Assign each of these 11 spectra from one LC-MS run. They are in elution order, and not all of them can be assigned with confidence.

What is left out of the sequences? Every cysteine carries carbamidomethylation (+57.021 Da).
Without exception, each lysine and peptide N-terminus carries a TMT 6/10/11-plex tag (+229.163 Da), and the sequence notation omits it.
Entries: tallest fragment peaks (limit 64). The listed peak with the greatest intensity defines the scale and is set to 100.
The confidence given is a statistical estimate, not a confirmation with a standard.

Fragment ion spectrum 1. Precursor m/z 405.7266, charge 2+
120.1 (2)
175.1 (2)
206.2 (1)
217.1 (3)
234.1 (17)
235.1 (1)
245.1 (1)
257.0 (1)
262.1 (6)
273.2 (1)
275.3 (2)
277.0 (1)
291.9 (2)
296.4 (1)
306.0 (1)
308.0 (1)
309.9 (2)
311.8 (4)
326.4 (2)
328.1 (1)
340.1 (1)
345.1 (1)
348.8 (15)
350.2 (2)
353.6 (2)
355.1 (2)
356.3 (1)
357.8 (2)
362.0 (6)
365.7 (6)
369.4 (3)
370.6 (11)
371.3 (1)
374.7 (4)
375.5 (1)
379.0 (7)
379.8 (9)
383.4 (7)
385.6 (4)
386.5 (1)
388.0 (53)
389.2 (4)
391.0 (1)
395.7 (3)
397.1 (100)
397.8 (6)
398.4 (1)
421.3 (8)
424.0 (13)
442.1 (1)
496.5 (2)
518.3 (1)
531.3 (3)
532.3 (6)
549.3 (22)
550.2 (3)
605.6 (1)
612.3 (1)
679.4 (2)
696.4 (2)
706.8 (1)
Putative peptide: not identified
Neutral mass: 809.439 Da

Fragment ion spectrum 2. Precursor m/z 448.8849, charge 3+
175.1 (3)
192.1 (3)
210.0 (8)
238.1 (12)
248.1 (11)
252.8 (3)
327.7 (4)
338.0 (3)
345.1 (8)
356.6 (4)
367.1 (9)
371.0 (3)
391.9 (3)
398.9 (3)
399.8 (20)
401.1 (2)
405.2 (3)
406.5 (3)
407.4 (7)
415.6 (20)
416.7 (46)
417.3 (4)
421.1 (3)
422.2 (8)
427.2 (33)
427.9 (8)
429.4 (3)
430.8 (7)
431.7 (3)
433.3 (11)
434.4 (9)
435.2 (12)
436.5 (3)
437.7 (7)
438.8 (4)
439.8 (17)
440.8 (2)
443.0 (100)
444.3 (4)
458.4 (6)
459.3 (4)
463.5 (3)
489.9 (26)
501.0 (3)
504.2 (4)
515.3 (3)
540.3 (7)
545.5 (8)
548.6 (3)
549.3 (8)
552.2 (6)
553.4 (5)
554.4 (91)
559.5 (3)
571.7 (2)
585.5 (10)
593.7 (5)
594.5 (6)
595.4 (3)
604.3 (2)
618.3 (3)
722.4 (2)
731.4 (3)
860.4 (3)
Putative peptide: unknown
Neutral mass: 1343.633 Da

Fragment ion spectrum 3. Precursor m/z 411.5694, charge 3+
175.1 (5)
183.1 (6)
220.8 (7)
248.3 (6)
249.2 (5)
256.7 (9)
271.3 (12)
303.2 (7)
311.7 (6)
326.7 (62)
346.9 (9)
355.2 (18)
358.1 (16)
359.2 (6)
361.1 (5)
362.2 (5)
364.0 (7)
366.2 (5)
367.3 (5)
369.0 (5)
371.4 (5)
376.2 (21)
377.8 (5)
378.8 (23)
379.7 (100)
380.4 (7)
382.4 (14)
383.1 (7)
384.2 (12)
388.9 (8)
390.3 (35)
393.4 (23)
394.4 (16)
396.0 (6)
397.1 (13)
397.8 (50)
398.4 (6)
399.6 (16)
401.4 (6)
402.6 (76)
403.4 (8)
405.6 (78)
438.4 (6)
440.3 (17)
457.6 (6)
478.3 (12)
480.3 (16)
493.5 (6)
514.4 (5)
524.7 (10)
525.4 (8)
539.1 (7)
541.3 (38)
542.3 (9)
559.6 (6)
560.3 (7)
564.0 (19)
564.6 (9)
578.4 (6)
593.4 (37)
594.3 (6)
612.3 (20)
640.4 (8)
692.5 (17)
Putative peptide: SYLVTHQR (prob. 80%)
Neutral mass: 1231.686 Da
Annotated peaks: y1 = 175.1, y4++ = 271.3, y2 = 303.2, b4++ = 346.9, precursor-H2O+++ = 405.6, y3 = 440.3, b2 = 480.3, y4 = 541.3, y4 13C = 542.3, b3 = 593.4, b3 13C = 594.3, y5 = 640.4, b4 = 692.5

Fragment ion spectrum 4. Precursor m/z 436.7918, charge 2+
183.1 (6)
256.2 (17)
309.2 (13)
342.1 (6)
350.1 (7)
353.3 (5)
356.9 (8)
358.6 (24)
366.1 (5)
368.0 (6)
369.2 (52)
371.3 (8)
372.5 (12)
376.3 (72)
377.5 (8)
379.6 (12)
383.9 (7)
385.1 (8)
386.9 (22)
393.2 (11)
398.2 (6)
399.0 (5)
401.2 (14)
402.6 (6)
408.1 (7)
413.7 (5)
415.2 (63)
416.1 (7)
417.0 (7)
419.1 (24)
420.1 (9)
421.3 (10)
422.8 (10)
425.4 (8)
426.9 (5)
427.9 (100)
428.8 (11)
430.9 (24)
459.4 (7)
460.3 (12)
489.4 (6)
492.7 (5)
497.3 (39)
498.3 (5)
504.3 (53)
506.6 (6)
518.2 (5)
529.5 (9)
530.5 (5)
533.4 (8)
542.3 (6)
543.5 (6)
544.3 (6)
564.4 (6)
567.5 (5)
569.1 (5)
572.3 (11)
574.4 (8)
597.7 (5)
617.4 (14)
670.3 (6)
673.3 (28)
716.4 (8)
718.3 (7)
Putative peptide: no peptide assigned
Neutral mass: 871.569 Da

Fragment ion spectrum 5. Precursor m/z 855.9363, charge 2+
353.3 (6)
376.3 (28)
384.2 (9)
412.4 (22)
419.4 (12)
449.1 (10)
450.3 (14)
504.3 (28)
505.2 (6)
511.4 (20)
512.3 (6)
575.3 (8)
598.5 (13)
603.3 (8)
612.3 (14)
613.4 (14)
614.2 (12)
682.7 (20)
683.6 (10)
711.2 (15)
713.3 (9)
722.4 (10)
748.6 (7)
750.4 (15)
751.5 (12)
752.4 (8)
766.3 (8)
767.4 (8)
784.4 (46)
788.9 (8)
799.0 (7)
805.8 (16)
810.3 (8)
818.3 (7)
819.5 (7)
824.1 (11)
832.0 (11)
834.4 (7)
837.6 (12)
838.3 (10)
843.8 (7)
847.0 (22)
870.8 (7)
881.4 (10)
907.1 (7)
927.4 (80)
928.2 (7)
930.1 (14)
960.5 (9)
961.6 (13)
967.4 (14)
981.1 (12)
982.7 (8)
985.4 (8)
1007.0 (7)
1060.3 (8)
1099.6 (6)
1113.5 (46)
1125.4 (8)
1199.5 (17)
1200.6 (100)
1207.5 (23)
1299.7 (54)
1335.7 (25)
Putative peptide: no peptide assigned
Neutral mass: 1709.858 Da

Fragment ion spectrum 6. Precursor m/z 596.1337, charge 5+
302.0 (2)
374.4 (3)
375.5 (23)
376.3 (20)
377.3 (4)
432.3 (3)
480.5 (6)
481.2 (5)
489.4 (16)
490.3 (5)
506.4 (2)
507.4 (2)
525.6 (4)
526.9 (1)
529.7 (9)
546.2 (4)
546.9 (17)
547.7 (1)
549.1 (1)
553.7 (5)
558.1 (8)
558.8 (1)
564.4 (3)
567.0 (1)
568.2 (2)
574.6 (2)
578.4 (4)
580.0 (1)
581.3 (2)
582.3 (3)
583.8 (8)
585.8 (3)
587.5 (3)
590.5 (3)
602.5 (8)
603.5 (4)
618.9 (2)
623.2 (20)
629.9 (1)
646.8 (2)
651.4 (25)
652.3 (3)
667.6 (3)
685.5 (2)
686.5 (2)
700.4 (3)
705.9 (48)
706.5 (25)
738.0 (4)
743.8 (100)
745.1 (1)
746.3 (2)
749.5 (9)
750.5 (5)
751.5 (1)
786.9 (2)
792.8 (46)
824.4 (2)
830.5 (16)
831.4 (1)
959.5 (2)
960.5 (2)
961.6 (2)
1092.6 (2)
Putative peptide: no peptide assigned
Neutral mass: 2975.632 Da

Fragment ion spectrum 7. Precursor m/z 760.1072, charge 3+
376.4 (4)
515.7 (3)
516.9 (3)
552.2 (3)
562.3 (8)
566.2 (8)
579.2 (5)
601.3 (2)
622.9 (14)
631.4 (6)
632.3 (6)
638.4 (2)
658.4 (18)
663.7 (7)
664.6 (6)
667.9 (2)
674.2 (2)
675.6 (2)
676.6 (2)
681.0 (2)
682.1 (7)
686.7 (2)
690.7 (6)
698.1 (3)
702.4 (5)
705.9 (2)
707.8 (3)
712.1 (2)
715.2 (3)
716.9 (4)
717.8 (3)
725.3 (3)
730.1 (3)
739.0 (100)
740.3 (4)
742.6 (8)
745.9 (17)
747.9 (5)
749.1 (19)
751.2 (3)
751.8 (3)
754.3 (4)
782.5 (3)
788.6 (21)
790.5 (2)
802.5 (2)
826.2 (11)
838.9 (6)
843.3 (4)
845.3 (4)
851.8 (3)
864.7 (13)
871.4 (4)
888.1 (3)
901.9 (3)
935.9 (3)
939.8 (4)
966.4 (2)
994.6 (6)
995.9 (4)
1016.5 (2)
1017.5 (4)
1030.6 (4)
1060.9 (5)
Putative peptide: SQLMLWIM(+15.99)ELILWK (prob. 25%); or SQLM(+15.99)LWIMELILWK (prob. 20%)
Too few site-determining ions to place the modification firmly.
Neutral mass: 2277.300 Da
Annotated peaks for the first candidate: y1 = 376.4, y2 = 562.3, y3-NH3 = 658.4, y9++ = 739.0, b10++ = 745.9, y4 = 788.6, y6 = 1030.6

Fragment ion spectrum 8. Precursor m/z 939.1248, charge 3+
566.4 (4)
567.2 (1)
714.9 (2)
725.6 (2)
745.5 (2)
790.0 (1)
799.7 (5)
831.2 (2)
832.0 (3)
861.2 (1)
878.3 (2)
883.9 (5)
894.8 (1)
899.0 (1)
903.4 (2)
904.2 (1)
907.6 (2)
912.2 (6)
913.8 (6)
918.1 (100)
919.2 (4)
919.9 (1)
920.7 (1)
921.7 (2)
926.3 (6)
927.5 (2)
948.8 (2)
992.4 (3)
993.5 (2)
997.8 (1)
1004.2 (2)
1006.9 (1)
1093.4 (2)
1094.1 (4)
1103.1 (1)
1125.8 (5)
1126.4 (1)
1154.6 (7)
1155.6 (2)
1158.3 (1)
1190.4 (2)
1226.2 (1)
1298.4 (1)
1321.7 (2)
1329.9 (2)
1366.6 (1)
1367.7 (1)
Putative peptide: AAGLATM(+15.99)ISTMRPDIDNMDEYVR (prob. 70%); or AAGLATMISTM(+15.99)RPDIDNMDEYVR (prob. 5%)
Too few site-determining ions to place the modification firmly.
Neutral mass: 2814.353 Da
Annotated peaks for the first candidate: y4 = 566.4, y4 13C = 567.2, y15++ = 921.7, y7 = 926.3, y7 13C = 927.5, b19++ = 1125.8, y9 = 1154.6, y9 13C = 1155.6, b20++ = 1190.4

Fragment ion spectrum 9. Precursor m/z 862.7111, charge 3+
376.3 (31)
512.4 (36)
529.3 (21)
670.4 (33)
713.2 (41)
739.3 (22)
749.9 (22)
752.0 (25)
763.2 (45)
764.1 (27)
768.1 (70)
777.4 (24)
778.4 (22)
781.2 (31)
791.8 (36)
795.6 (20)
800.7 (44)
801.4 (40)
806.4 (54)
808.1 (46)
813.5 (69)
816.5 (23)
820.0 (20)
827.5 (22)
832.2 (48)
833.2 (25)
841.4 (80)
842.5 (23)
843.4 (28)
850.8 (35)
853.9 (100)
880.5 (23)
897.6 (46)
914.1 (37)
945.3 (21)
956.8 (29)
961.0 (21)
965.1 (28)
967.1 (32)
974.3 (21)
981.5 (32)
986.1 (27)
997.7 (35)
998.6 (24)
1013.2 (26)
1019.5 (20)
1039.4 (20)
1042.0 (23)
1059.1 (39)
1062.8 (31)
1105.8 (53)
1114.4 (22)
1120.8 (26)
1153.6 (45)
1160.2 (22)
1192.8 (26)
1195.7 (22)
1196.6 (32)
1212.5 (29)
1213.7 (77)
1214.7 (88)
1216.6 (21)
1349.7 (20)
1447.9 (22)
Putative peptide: unknown
Neutral mass: 2585.111 Da

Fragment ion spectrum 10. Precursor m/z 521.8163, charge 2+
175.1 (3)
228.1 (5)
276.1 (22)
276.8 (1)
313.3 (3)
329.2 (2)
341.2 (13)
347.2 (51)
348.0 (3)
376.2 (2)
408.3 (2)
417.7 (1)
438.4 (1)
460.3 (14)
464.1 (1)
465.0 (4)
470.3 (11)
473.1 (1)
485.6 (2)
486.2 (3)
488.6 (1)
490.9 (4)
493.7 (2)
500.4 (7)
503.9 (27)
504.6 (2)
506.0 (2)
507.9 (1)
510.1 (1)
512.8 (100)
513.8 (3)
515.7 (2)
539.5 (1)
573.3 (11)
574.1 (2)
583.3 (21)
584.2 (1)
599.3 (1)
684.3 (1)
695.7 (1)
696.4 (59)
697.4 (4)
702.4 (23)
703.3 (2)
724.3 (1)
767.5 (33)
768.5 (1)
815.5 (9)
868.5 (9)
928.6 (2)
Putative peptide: none found
Neutral mass: 1041.618 Da

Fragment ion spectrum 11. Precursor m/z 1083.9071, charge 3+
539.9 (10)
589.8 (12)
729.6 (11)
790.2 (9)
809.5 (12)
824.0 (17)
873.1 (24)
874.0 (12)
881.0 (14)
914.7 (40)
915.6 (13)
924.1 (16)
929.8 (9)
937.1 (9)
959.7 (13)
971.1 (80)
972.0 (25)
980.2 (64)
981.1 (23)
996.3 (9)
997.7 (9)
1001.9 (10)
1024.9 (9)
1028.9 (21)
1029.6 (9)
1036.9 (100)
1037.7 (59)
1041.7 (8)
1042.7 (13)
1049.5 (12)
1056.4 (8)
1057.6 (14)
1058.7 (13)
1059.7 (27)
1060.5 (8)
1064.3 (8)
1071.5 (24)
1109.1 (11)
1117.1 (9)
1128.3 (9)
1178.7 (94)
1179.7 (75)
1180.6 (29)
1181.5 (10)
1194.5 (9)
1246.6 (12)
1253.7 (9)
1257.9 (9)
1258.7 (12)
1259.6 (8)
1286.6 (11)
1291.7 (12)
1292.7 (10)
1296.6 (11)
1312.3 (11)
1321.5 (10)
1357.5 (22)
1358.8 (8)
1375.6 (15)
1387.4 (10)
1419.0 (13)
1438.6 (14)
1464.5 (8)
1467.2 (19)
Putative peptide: unknown
Neutral mass: 3248.699 Da

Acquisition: Material from Homo sapiens was analysed. The sample: fraction: 5. Enzyme used for proteolysis: trypsin. The measurements used Orbitrap Fusion Lumos as the mass spectrometer and CID for fragmentation. The fragment scans are low resolution (about ±0.5 m/z).